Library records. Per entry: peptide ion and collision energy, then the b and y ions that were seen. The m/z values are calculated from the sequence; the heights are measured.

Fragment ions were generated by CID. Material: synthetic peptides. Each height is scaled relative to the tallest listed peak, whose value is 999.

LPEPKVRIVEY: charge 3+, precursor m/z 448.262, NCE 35
(182.081,141) y1
(211.144,27) b2
(283.171,3) b5++
(311.124,8) y2
(340.187,81) b3
(340.192,81) y5++
(410.192,2) y3
(410.756,546) b7++
(437.239,1) b4
(453.774,5) y7++
(467.298,27) b8++
(502.300,290) y8++
(516.832,118) b9++
(523.276,11) y4
(565.334,6) b5
(566.822,112) y9++
(581.353,796) b10++
(615.348,999) y10++
(679.377,6) y5
(778.446,5) y6
(906.541,1) y7
(1003.594,18) y8
(1032.656,1) b9

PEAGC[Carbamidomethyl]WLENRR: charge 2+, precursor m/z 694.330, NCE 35
(227.103,27) b2
(298.140,23) b3
(331.220,5) y2
(344.198,1) y5++
(355.161,9) b4
(437.238,5) y6++
(445.263,72) y3
(515.192,18) b5
(517.253,15) y7++
(545.764,22) y8++
(574.306,14) y4
(581.283,999) y9++
(607.275,15) b10++
(645.804,42) y10++
(687.390,10) y5
(701.271,12) b6
(814.355,22) b7
(873.469,11) y6
(943.398,64) b8
(1033.500,2) y7
(1057.441,7) b9
(1090.521,3) y8
(1161.558,4) y9
(1213.542,55) b10
(1290.601,1) y10

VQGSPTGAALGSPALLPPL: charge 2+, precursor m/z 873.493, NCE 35
(285.156,2) b3
(326.207,439) y3
(372.188,3) b4
(439.292,30) y4
(469.241,1) b5
(552.376,5) y5
(570.288,3) b6
(623.413,20) y6
(627.310,25) b7
(698.347,19) b8
(720.465,70) y7
(769.384,40) b9
(807.497,70) y8
(864.519,184) y9
(882.468,20) b10
(939.489,26) b11
(977.603,27) y10
(1026.521,65) b12
(1048.640,20) y11
(1119.677,3) y12
(1123.574,4) b13
(1194.611,27) b14
(1277.746,1) y14
(1307.695,44) b15
(1374.799,12) y15
(1420.779,999) b16
(1517.832,3) b17
(1518.853,4) y17

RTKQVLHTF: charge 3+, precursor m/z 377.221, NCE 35
(166.086,168) y1
(193.629,10) b3++
(257.658,81) b4++
(258.156,81) b2
(259.142,22) y4++
(267.134,283) y2
(307.193,166) b5++
(308.676,12) y5++
(363.735,265) b6++
(386.251,353) b3
(404.193,40) y3
(432.264,999) b7++
(436.753,14) y7++
(482.788,596) b8++
(487.277,1) y8++
(514.310,16) b4
(517.277,95) y4
(613.378,4) b5
(616.345,104) y5
(726.462,12) b6
(744.404,7) y6
(863.521,1) b7

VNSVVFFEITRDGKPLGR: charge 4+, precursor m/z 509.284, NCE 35
(173.116,19) y3++
(175.119,26) y1
(209.803,2) y6+++
(214.119,68) b2
(221.642,20) y4++
(232.140,4) y2
(248.145,7) y7+++
(285.690,10) y5++
(300.179,9) y8+++
(301.151,26) b3
(314.200,102) y6++
(333.861,6) y9+++
(345.224,22) y3
(371.556,40) y10+++
(400.219,29) b4
(414.570,50) y11+++
(442.277,131) y4
(449.764,59) y8++
(463.593,37) y12+++
(499.287,48) b5
(500.288,576) y9++
(512.616,10) y13+++
(531.619,19) b14+++
(545.639,426) y14+++
(556.830,41) y10++
(570.372,30) y5
(578.661,217) y15+++
(601.665,225) b16+++
(607.672,999) y16+++
(620.672,63) b17+++
(621.352,51) y11++
(627.394,26) y6
(645.686,571) y17+++
(646.356,571) b6
(694.886,21) y12++
(704.367,53) b12++
(732.878,10) b13++
(742.421,10) y7
(768.420,53) y13++
(793.424,6) b7
(817.954,22) y14++
(845.452,4) b15++
(867.489,2) y15++
(898.522,1) y8
(922.467,2) b8
(930.504,3) b17++
(999.569,1) y9
(1136.599,1) b10

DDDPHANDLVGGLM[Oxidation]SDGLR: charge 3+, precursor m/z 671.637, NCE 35
(231.061,17) b2
(274.145,8) y5++
(288.203,71) y2
(326.122,6) b6++
(345.224,70) y3
(346.088,49) b3
(347.663,126) y6++
(383.144,11) b7++
(404.205,89) y7++
(432.716,196) y8++
(443.141,29) b4
(460.251,264) y4
(461.227,999) y9++
(497.199,212) b9++
(510.761,370) y10++
(546.733,387) b10++
(547.283,764) y5
(567.303,31) y11++
(575.244,142) b11++
(580.200,35) b5
(603.755,176) b12++
(624.816,41) y12++
(651.237,285) b6
(660.297,697) b13++
(694.319,633) y6
(717.356,24) y14++
(733.814,529) b14++
(765.280,37) b7
(777.330,288) b15++
(807.403,112) y7
(834.412,167) y16++
(834.844,167) b16++
(863.355,81) b17++
(864.424,253) y8
(880.307,64) b8
(891.926,38) y17++
(919.897,192) b18++
(921.446,961) y9
(949.439,13) y18++
(993.391,389) b9
(1020.514,86) y10
(1092.459,513) b10
(1133.598,7) y11
(1149.481,141) b11
(1206.502,87) b12
(1319.586,26) b13

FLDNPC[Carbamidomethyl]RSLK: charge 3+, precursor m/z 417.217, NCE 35
(147.113,3) y1
(174.118,1) y3++
(252.169,1) y4++
(260.197,2) y2
(261.160,65) b2
(332.184,1) y5++
(347.229,1) y3
(376.187,11) b3
(380.710,33) y6++
(437.732,117) y7++
(452.211,1) b7++
(490.230,3) b4
(495.245,999) y8++
(495.727,999) b8++
(503.330,2) y4
(551.787,160) y9++
(552.269,125) b9++
(587.282,1) b5
(663.361,1) y5
(747.313,1) b6
(760.413,5) y6
(990.446,1) b8

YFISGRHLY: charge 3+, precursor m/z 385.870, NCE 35
(182.081,127) y1
(295.165,33) y2
(311.139,108) b2
(323.177,9) y5++
(362.692,50) b6++
(366.693,116) y6++
(423.235,999) y7++
(431.222,35) b7++
(432.224,5) y3
(487.764,91) b8++
(496.769,387) y8++
(511.255,14) b4
(568.277,1) b5
(588.325,17) y4
(645.347,9) y5
(724.378,1) b6
(732.379,20) y6
(845.463,1) y7
(861.437,2) b7